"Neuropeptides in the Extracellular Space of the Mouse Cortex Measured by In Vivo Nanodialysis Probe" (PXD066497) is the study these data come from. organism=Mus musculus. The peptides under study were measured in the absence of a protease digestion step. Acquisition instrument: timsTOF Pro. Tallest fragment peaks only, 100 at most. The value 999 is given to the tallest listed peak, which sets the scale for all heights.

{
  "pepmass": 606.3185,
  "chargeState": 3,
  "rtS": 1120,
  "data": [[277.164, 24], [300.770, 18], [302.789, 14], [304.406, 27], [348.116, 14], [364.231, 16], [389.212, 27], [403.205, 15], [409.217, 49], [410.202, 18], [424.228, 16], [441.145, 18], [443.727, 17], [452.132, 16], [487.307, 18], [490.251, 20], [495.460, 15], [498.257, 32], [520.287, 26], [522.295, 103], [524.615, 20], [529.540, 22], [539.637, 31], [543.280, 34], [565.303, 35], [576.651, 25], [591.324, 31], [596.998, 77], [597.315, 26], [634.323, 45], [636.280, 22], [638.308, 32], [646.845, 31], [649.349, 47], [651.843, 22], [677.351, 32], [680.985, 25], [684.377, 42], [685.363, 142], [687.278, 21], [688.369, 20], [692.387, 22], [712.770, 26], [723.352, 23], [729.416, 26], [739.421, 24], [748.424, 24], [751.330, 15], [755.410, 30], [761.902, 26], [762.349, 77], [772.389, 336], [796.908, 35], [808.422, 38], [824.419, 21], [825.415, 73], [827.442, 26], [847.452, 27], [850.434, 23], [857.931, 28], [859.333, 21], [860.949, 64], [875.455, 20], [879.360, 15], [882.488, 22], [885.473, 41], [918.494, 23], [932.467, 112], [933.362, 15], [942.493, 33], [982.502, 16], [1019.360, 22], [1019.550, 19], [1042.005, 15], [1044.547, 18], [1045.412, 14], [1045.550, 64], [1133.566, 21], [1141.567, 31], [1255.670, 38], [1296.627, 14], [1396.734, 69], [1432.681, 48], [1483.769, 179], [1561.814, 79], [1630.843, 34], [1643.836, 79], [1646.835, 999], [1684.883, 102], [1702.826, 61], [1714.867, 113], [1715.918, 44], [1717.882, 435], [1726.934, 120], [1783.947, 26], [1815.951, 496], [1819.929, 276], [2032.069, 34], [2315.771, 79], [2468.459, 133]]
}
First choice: VAYWRQAGLSYIRFS
Match confidence: confident, 99%
Chemical formula: C86H125N23O21; Monoisotopic mass: 1815.9420 Da; Mass error: -4.6 ppm; Matched intensity: 42%; Backbone bonds with an ion: 10 of 14; Taxon: Mus musculus; Residues whose order the peaks leave open: R5-A7, R13-S15
Labelled peaks: 409.217 = y3; 520.287 = internal-SYIR; 522.295 = y4; 649.349 = y11 2+; 685.363 = y5; 772.389 = y6; 847.452 = b14-H2O 2+; 850.434 = y14-H2O 2+; 875.455 = b7; 885.473 = y7; 932.467 = b8; 942.493 = y8; 1045.550 = b9; 1483.769 = y12; 1646.835 = y13; 1717.882 = y14